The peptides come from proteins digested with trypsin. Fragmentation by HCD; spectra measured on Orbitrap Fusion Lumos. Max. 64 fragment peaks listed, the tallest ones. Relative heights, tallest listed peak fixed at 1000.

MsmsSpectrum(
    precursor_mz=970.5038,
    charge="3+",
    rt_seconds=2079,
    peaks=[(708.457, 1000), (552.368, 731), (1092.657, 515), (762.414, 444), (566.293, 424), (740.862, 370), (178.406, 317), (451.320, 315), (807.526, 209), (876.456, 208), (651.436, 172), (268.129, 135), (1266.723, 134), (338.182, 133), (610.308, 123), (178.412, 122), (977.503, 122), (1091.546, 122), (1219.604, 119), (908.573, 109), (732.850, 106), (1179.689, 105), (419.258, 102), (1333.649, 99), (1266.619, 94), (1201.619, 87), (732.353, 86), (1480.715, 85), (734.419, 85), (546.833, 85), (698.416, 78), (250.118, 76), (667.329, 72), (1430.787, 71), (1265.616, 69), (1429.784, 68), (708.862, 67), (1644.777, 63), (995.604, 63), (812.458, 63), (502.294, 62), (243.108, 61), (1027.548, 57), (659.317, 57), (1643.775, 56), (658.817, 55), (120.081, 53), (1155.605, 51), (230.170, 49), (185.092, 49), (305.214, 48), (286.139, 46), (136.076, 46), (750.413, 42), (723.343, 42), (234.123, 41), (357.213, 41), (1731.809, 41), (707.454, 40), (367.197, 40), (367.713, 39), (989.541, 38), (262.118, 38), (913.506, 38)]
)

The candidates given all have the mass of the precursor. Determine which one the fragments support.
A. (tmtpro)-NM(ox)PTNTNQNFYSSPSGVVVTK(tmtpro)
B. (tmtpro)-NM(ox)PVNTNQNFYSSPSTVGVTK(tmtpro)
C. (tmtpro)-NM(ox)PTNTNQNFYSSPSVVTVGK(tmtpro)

(tmtpro)-NM(ox)PVNTNQNFYSSPSTVGVTK(tmtpro), labeled B.

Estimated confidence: very strong
Matched peaks: 120.081 imm. F, 136.076 imm. Y, 185.092 internal SP, 234.123 internal NF-CO, 243.108 internal NQ, 262.118 internal NF, 268.129 internal PST-H2O, 286.139 internal PST, 305.214 tag ion, 357.213 internal TVGV, 419.258 b1, 451.320 y1, 502.294 b2-CH4SO, 546.833 y8(2+), 552.368 y2, 566.293 b2, 651.436 y3, 698.416 b4-CH4SO, 708.457 y4, 734.419 a4, 762.414 b4, 807.526 y5, 812.458 b5-CH4SO, 876.456 b5, 908.573 y6, 913.506 b6-CH4SO, 977.503 b6, 995.604 y7, 1027.548 b7-CH4SO, 1091.546 b7, 1092.657 y8, 1155.605 b8-CH4SO, 1179.689 y9, 1219.604 b8, 1266.723 y10, 1333.649 b9, 1429.784 y11, 1430.787 y11 iso1, 1480.715 b10, 1643.775 b11, 1644.777 b11 iso1